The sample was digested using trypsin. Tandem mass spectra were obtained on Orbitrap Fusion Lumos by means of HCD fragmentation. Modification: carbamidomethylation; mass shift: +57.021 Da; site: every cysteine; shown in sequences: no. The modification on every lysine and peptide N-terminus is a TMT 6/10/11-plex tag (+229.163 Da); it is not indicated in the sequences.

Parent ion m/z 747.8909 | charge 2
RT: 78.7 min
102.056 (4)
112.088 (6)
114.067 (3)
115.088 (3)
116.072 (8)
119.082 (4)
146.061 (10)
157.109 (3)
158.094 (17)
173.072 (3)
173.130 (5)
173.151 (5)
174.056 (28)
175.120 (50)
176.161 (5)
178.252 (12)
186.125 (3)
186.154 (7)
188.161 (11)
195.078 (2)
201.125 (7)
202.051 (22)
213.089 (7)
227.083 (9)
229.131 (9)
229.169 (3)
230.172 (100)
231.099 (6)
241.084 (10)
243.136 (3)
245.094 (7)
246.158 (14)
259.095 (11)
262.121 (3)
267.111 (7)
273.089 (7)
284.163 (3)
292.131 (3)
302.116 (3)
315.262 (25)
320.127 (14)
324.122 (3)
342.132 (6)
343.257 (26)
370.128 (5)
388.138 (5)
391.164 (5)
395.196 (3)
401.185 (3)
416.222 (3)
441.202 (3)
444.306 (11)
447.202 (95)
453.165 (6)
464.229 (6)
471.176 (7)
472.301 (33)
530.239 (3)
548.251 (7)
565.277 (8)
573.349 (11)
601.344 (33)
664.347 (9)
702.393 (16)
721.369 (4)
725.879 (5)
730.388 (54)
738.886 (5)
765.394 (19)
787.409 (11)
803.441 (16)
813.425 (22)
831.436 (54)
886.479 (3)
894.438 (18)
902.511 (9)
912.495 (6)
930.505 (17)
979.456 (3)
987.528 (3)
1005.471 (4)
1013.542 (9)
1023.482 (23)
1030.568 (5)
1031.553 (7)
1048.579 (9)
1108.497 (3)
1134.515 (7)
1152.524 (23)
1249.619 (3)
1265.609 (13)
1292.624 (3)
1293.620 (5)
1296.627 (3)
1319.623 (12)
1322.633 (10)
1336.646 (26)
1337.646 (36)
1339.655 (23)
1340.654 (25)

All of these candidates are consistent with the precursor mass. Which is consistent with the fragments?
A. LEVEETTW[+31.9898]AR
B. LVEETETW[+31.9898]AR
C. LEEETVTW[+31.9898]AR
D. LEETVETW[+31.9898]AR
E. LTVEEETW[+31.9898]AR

Option C. Number of matched b and y ions: 11 for A, 9 for B, 17 for C, 14 for D and 10 for E.

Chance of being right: 0.90
Annotated peaks:
y1: 175.120
y2: 246.158
y3: 464.229
y4: 565.277
y5: 664.347
y6: 765.394
y7: 894.438
y8: 1023.482
y9: 1152.524
b1: 343.257
b2: 472.301
b3: 601.344
b4: 730.388
b5: 831.436
b6: 930.505
b7: 1031.553
b8: 1249.619
y1-H2O: 157.109
y1-NH3: 158.094
y2-NH3: 229.131
y3-NH3: 447.202
y4-NH3: 548.251
y8-H2O: 1005.471
y9-H2O: 1134.515
b5-H2O: 813.425
b6-H2O: 912.495
b7-H2O: 1013.542
a1: 315.262
a2: 444.306
a3: 573.349
a4: 702.393
a5: 803.441
a6: 902.511
prec-H2O^2+: 738.886
internal TV-CO: 173.130
internal TV: 201.125
internal ET-H2O: 213.089
internal ET: 231.099
internal EE-H2O: 241.084
internal EE: 259.095
internal TW[+31.9898]-CO: 292.131
internal TW[+31.9898]-H2O: 302.116
internal TW[+31.9898]: 320.127
internal EEE-H2O: 370.128
internal EEE: 388.138
internal TW[+31.9898]A: 391.164
immonium E: 102.056
immonium R-NH3: 112.088
intact tag: 230.172